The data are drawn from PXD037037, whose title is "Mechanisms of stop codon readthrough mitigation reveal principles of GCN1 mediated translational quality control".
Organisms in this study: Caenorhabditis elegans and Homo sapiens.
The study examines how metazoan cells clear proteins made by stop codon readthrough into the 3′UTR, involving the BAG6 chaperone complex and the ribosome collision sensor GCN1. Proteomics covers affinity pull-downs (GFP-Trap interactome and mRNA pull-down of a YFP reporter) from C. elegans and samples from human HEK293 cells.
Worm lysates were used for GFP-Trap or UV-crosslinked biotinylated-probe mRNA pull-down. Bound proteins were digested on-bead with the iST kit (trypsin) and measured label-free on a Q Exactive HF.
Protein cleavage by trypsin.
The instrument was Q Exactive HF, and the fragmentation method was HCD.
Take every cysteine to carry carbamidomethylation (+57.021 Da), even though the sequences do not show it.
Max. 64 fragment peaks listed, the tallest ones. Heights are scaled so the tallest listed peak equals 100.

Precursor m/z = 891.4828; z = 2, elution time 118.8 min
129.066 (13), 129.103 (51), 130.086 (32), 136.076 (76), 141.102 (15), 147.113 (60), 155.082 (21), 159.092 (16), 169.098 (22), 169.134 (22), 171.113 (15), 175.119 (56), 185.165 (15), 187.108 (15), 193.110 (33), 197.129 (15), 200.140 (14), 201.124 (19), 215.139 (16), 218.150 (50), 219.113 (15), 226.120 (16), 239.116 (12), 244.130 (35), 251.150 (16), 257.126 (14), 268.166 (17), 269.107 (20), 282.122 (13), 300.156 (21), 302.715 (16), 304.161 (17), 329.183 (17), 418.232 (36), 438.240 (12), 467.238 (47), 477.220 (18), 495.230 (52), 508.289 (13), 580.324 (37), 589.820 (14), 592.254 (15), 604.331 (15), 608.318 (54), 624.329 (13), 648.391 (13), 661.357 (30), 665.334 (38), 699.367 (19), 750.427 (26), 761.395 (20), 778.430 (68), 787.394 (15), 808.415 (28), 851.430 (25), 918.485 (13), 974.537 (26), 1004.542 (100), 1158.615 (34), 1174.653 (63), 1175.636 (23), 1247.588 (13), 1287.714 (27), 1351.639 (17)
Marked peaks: 147.113 y1 +K, 218.150 y2 +A, 418.232 y4 +AE, 604.331 y6 +SV, 661.357 y7 +G, 808.415 y8 +F, 1004.542 y10 +PV, 1174.653 y12 +GL, 1287.714 y13 +L, 129.066 b2 +AG, 257.126 b3 +Q, 495.230 b5 +TH, 608.318 b6 +L, 665.334 b7 +G, 778.430 b8 +L, 438.240 b9++ +P, 974.537 b10 +V, 589.820 b12++ +FG, 129.103 y1-H2O, 130.086 y1-NH3, 200.140 y2-H2O, 201.124 y2-NH3, 329.183 y3-H2O, 239.116 b3-H2O, 477.220 b5-H2O, 761.395 b8-NH3, 624.329 b13-H2O++, 467.238 a5, 580.324 a6, 750.427 a8, 169.098 int(SV-H2O), 169.134 int(PV-CO), 171.113 int(LG), 187.108 int(SV), 197.129 int(PV), 226.120 int(GSV-H2O), 244.130 int(GSV), 251.150 int(HL), 268.166 int(GLP), 300.156 int(VAE)
Leading candidate: AGQTHLGLPVFGSVAEAK
Est. probability: 99%
Elemental formula: C80H128N22O24
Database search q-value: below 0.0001
Protein: Succinate--CoA ligase [ADP/GDP-forming] subunit alpha, mitochondrial (sucl-2, O02642)
Location: 70-87
Species: Caenorhabditis elegans
Order taken from the database: A1-G2, T4-H5, S13-V14, A15-E16
Probably mixed in: SGHIIVDEYQNTSAPGILSVGDDTGK/3 at m/z 891.77, with 282.122 b3, 508.289 b5, 592.254 y6, 851.430 b8